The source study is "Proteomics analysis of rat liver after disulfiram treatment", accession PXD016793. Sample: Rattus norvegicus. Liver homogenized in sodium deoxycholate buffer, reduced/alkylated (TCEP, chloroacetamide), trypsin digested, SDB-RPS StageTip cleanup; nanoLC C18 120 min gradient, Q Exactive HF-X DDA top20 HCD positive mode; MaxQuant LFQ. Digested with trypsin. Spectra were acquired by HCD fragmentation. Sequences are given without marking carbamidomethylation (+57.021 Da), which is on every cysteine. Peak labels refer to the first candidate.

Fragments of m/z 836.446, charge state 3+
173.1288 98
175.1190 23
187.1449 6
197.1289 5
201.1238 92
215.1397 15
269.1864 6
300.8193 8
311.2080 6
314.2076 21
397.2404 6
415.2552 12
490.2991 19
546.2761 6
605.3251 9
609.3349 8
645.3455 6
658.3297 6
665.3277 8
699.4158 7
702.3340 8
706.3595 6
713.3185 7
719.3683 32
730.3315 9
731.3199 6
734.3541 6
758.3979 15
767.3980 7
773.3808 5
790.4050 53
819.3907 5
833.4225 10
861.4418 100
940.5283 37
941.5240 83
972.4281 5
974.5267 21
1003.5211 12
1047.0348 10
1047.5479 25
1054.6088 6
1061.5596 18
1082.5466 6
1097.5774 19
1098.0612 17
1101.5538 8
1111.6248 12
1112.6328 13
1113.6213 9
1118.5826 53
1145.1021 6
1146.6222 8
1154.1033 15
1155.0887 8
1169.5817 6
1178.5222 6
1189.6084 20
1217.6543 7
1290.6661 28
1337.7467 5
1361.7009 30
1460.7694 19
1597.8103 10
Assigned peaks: 173.1288: a_2, 175.1190: y_1, 187.1449: int LT-28, 197.1289: int LT-18, 201.1238: b_2, 215.1397: int LT, 314.2076: b_3, 397.2404: b_4-18, 415.2552: b_4, 490.2991: y_4, 605.3251: y_5, 609.3349: b_12(2+), 702.3340: y_6-17, 719.3683: y_6, 758.3979: b_16-18(2+), 767.3980: b_16(2+), 773.3808: y_7-17, 790.4050: y_7, 861.4418: y_8, 974.5267: y_9, 1003.5211: y_20(2+), 1047.0348: y_21(2+), 1047.5479: b_10, 1061.5596: y_10, 1101.5538: y_11-17, 1118.5826: y_11, 1145.1021: y_23-18(2+), 1146.6222: b_11, 1154.1033: y_23(2+), 1189.6084: y_12, 1217.6543: b_12, 1290.6661: y_13, 1361.7009: y_14, 1460.7694: y_15, 1597.8103: y_16
Suggested sequence: SLLTSGLTHHVATAGSIAANDTTIR
Confidence in the match: firm
PTMs: none | Molecular formula: C106H179N33O37 | Intensity explained: 71% | Backbone bonds with an ion: 18 of 24 | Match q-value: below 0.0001 | Stretches of unproven order: S1-L2, G6-H9, T22-I24